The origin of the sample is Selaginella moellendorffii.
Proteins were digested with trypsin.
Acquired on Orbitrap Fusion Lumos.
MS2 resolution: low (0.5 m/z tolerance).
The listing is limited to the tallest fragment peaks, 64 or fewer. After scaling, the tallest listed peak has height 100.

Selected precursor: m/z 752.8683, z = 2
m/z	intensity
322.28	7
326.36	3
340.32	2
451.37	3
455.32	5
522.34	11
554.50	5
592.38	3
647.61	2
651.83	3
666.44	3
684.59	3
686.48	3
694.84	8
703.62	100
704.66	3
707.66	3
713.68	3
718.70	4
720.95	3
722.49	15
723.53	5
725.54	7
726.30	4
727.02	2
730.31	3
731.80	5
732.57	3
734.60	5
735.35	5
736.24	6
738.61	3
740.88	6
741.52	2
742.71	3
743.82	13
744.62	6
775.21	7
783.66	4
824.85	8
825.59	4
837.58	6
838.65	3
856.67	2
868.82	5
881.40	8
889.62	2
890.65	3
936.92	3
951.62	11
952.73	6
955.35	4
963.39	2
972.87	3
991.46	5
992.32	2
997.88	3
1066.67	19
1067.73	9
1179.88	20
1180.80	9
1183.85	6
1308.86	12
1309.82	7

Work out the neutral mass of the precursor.
1503.722 Da, where the mass equals 2 times (m/z − 1.00728).

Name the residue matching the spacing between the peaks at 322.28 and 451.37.
The peaks are 129.09 apart, matching glutamate (E) with residue mass 129.04.

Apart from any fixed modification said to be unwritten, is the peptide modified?
No, there is none to report.

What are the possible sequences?
VPELDNDSIAEFR
Confidence: confident

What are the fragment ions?
y(12)++ at 703.62, y(10) at 1179.88, y(9) at 1066.67, y(6) at 722.49, parent-H2O++ at 743.82, y(11) at 1308.86, y(8) at 951.62, y(4) at 522.34, y(9) isotope at 1067.73, y(10) isotope at 1180.80, y(11) isotope at 1309.82, y(2) at 322.28, b(11) at 1183.85, y(7) at 837.58, y(8) isotope at 952.73, b(5) at 554.50, y(6) isotope at 723.53, b(7) at 783.66, y(3) at 451.37, b(3) at 326.36, y(7) isotope at 838.65

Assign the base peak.
The ion y(12)++ accounts for m/z 703.62: the last 12 residues (PELDNDSIAEFR), charge 2+.

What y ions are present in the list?
y2, y3, y4, y6, y7, y8, y9, y10, y11 and y12.